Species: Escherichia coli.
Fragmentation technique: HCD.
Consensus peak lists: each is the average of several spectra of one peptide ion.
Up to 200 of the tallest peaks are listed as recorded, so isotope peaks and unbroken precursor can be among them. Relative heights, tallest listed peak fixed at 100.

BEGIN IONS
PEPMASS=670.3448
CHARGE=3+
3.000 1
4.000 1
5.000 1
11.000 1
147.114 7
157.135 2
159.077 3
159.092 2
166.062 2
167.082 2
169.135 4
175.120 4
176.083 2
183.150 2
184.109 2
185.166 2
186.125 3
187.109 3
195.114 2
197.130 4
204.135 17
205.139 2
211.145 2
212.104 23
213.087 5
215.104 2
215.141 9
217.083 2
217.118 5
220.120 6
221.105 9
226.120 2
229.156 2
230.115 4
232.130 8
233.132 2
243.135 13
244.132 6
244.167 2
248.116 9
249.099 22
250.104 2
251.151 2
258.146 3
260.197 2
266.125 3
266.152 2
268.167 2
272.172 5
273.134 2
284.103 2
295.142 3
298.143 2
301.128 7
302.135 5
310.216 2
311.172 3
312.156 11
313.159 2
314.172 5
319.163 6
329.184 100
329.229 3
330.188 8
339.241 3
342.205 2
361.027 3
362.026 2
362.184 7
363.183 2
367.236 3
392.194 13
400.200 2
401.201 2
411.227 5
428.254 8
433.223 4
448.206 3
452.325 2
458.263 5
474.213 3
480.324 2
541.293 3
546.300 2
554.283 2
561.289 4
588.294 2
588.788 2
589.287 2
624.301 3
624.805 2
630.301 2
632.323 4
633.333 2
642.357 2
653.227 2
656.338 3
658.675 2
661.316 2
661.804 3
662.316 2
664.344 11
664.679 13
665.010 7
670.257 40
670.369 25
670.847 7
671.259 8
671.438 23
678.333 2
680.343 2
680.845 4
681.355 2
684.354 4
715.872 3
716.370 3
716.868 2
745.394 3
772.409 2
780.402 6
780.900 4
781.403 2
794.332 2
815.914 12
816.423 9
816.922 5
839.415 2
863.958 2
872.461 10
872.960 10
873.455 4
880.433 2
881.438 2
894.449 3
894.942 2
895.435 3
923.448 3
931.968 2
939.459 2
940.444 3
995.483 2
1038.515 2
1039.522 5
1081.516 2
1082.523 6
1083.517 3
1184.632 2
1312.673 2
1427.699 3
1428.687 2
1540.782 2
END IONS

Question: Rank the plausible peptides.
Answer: QHLAAQSDRWALALEDGK
Conf.: 0.99
Competing matches: none in contention

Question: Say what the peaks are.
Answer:
* 249.099 = b2-NH3+
* 204.135 = y2+
* 664.679 = prec-H2O+++ M+1
* 815.914 = y15++
* 664.344 = prec-H2O+++
* 872.461 = y16++
* 872.960 = y16++ M+1
* 816.423 = y15++ M+1
* 248.116 = b2-H2O+
* 665.010 = prec-H2O+++ M+2
* 147.114 = y1+
* 362.184 = b3-NH3+
* 780.402 = y14++
* 319.163 = y3+
* 816.922 = y15++ M+2
* 314.172 = internal ALE
* 217.118 = b4-NH3++
* 780.900 = y14++ M+1
* 680.845 = y12++
* 433.223 = b4-NH3+
* 632.323 = y6+
* 561.289 = y5+
* 873.455 = y16++ M+2
* 894.449 = b16-H2O++
* 716.370 = b13-NH3++
* 186.125 = y2-H2O+
* 745.394 = y7+
* 715.872 = b13-H2O++
* 923.448 = b17-NH3++
* 187.109 = y2-NH3+
* 266.125 = b2+
* 624.301 = b11-NH3++
* 448.206 = y4+
* 895.435 = b16-H2O++ M+2
* 681.355 = y12++ M+1
* 363.183 = b3-NH3+ M+1
* 588.788 = b10-NH3++
* 588.294 = b10-H2O++
* 772.409 = b14-H2O++
* 250.104 = b2-NH3+ M+1
* 781.403 = y14++ M+2
* 205.139 = y2+ M+1
* 894.942 = b16-H2O++ M+1
* 624.805 = b11-NH3++ M+1
* 633.333 = y6+ M+1
* 716.868 = b13-NH3++ M+1
* 589.287 = b10-NH3++ M+1
* 931.968 = b17++
* 863.958 = y16-NH3++
* 680.343 = b12-H2O++
* 159.092 = immonium W

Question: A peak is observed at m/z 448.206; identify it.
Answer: The peak at m/z 448.206 comes from y4+, that is, the last 4 residues (EDGK), charge 1+.